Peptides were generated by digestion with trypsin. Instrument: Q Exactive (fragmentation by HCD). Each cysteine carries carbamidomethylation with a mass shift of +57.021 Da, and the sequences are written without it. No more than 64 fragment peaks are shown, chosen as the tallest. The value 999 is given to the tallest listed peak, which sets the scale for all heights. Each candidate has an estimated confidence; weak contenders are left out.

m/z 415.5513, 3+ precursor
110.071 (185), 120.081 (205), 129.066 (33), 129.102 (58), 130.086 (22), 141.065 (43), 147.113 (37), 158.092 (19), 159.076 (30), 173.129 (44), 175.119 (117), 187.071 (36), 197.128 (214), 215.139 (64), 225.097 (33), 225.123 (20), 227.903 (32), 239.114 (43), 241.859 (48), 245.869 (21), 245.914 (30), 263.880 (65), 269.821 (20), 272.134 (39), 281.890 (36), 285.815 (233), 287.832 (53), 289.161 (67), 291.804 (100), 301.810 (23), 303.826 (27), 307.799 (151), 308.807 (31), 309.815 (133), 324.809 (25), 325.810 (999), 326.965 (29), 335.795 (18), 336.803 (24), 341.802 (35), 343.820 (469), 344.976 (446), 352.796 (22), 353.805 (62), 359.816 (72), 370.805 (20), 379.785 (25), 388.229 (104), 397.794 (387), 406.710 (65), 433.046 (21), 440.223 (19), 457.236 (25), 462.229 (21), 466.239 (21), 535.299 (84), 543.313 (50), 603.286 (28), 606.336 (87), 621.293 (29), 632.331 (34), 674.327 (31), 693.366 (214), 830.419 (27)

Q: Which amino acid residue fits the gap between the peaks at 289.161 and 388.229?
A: Taking the difference yields 99.068, in agreement with valine (V), residue mass 99.068.

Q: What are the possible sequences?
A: ELATHSAFVNR (99%)

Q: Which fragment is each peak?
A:
110.07,H immonium
120.08,F immonium
158.09,y1-NH3
175.12,y1
215.14,a2
225.12,b2-H2O
272.13,y2-NH3
289.16,y2
388.23,y3
406.71,y7-H2O^2
457.24,y8-H2O^2
466.24,y8^2
535.30,y4
606.34,y5
621.29,b6-H2O
693.37,y6
830.42,y7

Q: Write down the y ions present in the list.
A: y1, y2, y3, y4, y5, y6, y7 and y8.

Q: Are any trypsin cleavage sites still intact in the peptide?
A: None were missed.

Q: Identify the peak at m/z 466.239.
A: Identity of m/z 466.239: y8^2 - the last 8 residues (THSAFVNR), charge 2+.

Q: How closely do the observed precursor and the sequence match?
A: Error in ppm: +0.9 (calculated m/z 415.5509).